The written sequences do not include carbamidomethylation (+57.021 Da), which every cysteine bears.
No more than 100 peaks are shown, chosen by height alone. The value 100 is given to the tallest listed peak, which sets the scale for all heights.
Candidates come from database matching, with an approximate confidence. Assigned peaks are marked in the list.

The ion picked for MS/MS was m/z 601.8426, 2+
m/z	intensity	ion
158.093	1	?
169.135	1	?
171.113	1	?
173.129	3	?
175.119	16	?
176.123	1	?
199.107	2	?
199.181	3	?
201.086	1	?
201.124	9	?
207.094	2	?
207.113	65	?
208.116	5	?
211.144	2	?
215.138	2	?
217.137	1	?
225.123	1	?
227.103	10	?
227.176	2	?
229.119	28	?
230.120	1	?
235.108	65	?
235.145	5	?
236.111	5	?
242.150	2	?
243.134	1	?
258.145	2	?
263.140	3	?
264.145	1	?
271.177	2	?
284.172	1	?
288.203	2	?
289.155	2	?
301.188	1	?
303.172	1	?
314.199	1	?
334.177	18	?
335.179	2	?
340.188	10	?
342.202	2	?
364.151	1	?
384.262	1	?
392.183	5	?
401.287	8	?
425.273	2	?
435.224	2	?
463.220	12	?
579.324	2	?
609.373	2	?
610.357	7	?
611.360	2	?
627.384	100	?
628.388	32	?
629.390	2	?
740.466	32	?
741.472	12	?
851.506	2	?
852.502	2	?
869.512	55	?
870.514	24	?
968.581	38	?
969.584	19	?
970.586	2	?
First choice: not identified
Precursor neutral mass: 1201.671 Da

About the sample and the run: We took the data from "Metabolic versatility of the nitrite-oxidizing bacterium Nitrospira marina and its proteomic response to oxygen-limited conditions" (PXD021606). Sample organism: Nitrospira marina Nb-295. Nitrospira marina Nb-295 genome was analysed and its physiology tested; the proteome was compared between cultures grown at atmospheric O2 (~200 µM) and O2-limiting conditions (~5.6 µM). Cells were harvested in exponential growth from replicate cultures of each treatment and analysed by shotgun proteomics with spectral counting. Conditions of this sample: strain: Nb-295; material: cells. The peptides come from proteins digested with trypsin. Spectra from Q Exactive.